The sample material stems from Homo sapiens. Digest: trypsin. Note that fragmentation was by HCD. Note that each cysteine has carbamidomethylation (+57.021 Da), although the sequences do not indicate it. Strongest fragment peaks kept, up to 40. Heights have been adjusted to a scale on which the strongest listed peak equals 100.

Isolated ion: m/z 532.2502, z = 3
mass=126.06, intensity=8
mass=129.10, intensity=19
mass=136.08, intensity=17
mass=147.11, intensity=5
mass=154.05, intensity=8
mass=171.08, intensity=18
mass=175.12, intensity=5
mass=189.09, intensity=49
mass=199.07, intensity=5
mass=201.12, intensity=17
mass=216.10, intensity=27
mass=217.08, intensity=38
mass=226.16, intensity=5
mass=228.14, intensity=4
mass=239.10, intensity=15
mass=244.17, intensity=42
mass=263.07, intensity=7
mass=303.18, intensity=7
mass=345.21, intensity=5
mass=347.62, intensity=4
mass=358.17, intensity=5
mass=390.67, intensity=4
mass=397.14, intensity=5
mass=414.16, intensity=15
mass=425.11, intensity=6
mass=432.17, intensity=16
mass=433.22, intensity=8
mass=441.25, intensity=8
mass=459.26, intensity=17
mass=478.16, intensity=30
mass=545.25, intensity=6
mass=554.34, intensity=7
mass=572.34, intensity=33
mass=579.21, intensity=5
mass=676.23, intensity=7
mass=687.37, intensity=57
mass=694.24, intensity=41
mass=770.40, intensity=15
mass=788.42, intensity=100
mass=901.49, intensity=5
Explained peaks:
  147.11 y1 +K
  244.17 y2 +P
  345.21 y3 +T
  459.26 y4 +N
  572.34 y5 +I
  687.37 y6 +D
  788.42 y7 +T
  217.08 b2 +SE
  432.17 b4 +SQ
  579.21 b5 +M[Oxidation]
  694.24 b6 +D
  129.10 y1-H2O
  226.16 y2-H2O
  441.25 y4-H2O
  554.34 y5-H2O
  770.40 y7-H2O
  199.07 b2-H2O
  414.16 b4-H2O
  676.23 b6-H2O
  189.09 a2
  216.10 internal SQ
  228.14 internal IN
  263.07 internal M[Oxidation]D
  478.16 internal SQM[Oxidation]D
Suggested sequence: SESQM[Oxidation]DITDINTPK
Assignment confidence: 0.99
PTMs: oxidation on M5
Share of listed intensity explained: 80%
From protein: Neprilysin (MME, P08473)
Protein positions: 4-17
Stretches of unproven order: S1-E2, S3-Q4